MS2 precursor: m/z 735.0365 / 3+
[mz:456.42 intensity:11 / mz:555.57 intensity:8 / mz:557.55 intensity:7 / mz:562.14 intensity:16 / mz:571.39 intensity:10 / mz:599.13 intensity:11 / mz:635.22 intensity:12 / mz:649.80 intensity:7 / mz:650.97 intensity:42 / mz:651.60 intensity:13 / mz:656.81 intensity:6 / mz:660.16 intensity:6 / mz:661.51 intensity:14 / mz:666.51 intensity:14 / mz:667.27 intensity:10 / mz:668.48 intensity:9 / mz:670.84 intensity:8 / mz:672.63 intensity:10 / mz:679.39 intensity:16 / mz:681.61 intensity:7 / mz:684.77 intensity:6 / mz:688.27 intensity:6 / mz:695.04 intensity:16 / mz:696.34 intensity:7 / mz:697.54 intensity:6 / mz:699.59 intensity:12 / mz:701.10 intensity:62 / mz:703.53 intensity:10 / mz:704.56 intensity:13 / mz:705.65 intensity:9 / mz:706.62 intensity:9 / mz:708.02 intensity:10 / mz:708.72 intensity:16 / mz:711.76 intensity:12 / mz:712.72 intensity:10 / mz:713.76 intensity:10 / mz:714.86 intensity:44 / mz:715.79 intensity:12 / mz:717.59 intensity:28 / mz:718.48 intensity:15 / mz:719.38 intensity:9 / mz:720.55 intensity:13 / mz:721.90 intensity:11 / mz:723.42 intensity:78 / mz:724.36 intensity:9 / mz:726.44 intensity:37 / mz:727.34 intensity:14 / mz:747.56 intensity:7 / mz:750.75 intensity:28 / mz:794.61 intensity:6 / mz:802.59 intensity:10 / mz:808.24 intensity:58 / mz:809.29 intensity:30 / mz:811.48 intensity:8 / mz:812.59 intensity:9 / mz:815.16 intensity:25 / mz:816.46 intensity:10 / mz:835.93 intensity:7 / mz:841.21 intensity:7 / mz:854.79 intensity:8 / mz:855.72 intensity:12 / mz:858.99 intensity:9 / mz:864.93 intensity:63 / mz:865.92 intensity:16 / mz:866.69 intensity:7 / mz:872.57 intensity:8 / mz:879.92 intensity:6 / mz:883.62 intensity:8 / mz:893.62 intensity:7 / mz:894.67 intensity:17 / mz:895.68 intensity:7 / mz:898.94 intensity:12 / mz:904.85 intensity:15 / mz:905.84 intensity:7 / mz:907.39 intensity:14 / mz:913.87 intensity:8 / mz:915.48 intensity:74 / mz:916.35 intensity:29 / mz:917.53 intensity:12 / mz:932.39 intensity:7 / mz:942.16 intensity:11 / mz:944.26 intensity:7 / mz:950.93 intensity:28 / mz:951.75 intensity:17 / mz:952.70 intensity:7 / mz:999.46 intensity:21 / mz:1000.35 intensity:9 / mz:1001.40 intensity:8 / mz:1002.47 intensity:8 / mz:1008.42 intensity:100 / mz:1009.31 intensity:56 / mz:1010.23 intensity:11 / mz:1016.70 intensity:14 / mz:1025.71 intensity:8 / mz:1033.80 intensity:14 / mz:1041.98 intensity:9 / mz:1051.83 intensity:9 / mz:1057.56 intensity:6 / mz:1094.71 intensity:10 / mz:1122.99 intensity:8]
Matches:
  TSDATLDGFVSLAHELADAAAK	0.80
Labelled peaks: [(555.57, "y11^2"), (599.13, "y12^2"), (721.90, "y14^2"), (808.24, "y16^2"), (864.93, "b17^2 or y17^2"), (1008.42, "y20^2"), (1051.83, "y21^2")]

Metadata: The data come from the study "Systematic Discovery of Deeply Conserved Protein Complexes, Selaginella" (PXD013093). The sample originates from Selaginella moellendorffii. The sample: run type: fraction series; material: green tissue; extract: native protein extract, size exclusion chromatography; fraction: SEC fraction 20. The digest was prepared with trypsin. Data acquired on Orbitrap Fusion Lumos. Fragments were measured at unit resolution, so match them within 0.5 m/z.